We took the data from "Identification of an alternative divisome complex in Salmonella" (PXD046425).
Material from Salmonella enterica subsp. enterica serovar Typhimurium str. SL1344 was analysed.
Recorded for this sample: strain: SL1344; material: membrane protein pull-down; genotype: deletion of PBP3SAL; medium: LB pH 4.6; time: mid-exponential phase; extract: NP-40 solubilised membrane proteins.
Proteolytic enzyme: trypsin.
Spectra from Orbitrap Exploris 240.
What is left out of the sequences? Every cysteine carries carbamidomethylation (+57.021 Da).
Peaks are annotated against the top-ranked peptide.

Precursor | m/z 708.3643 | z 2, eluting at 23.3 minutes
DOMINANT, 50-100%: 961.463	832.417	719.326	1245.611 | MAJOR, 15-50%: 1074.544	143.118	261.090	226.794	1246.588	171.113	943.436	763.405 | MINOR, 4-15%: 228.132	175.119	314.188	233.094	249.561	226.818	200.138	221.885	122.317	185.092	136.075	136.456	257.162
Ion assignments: y1+ (175.119) | y6+ (719.326) | y7+ (832.417) | y8+ (961.463) | y9+ (1074.544) | y11+ (1245.611) | b2+ (171.113) | b3+ (228.132) | y2-NH3+ (257.162) | y8-H2O+ (943.436) | a2+ (143.118) | a3+ (200.138)
Hits:
#1 AVGNLELSNDEVR [99%]
Mods: none
Chemical formula: C58H98N18O23
Share of listed intensity explained: 74%
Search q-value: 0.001
Stretches of unproven order: A1-V2, S8-V12